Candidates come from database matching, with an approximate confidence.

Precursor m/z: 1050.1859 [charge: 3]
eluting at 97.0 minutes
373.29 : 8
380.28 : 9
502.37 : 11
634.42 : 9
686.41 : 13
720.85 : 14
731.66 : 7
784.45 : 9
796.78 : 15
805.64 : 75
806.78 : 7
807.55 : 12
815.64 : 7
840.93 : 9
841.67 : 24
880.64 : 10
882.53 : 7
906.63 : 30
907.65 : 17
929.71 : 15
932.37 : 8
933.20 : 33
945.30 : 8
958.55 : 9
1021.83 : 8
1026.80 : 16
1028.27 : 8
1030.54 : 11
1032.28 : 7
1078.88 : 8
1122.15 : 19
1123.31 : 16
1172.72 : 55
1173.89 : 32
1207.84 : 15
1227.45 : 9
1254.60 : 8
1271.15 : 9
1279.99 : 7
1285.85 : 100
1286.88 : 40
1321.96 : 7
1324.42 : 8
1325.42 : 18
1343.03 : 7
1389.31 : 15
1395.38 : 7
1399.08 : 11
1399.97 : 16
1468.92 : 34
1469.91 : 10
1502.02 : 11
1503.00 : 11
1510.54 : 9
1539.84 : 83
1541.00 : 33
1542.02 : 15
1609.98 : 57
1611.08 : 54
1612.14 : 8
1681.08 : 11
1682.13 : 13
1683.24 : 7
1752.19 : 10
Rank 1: (+57.02)-YGKDATNVGDEGGFAPNILENNEALELLK (possible); or YGK(+57.02)DATNVGDEGGFAPNILENNEALELLK (unlikely)
Localization is not certain.
Assigned peaks, taking the likeliest candidate:
m/z 373.29: y3
m/z 502.37: y4
m/z 796.78: y14-H2O++
m/z 805.64: y14++
m/z 807.55: b7
m/z 815.64: y7
m/z 840.93: y15++
m/z 906.63: b8
m/z 907.65: b8 isotope
m/z 929.71: y8
m/z 1122.15: y21++
m/z 1172.72: y10
m/z 1173.89: y10 isotope
m/z 1285.85: y11
m/z 1286.88: y11 isotope
m/z 1324.42: b25++
m/z 1399.08: y12
m/z 1468.92: b14
m/z 1469.91: b14 isotope
m/z 1502.02: b28++
m/z 1539.84: b15
m/z 1541.00: b15 isotope
m/z 1609.98: y14
m/z 1611.08: y14 isotope
m/z 1681.08: y15
m/z 1682.13: y15 isotope

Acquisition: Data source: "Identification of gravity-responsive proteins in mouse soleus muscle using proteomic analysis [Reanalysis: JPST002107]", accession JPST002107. Sample species: Mus musculus. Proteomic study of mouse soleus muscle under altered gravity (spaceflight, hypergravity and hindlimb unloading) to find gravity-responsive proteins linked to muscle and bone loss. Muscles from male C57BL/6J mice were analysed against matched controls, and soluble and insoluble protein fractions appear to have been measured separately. Proteolytic enzyme: trypsin. Note that the data were acquired on LTQ Orbitrap Elite with CID fragmentation. MS2 resolution: low (0.5 m/z tolerance).